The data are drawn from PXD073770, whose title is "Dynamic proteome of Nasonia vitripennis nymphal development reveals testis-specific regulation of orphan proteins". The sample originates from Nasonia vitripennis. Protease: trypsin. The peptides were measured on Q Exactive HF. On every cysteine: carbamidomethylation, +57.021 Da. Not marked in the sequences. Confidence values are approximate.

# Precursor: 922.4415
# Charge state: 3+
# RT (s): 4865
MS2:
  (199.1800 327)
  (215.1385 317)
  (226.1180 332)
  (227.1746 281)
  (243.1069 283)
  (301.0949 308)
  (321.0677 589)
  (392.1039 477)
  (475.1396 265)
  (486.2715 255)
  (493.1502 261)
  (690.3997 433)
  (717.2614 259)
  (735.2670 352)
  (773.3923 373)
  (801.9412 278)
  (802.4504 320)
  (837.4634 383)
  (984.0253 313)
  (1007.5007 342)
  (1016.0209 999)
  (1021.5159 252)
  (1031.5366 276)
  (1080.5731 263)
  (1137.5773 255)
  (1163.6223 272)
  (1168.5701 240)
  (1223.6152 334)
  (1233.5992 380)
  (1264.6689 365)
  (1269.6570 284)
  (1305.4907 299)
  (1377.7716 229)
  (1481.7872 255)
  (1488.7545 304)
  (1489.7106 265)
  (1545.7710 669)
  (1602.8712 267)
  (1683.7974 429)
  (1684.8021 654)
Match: CCATLEPFLQGPENNEALM(+15.99)WLKK (strong)
Mass error: +0.1 ppm
Source protein: Xaa-Pro aminopeptidase ApepP (100115136, A0A7M7G1Z4)
Organism: Nasonia vitripennis
Stretches of unproven order: L5-E6, P7-Q10, P12-K23
Fragment ions: 1488.7545 (y12); 1545.7710 (y13); 773.3923 (y13++); 1016.0209 (y17++); 321.0677 (b2); 392.1039 (b3); 493.1502 (b4); 735.2670 (b6); 984.0253 (y17-CH4SO++); 1007.5007 (y17-NH3++); 475.1396 (b4-H2O); 717.2614 (b6-H2O); 486.2715 (int(PFLQ))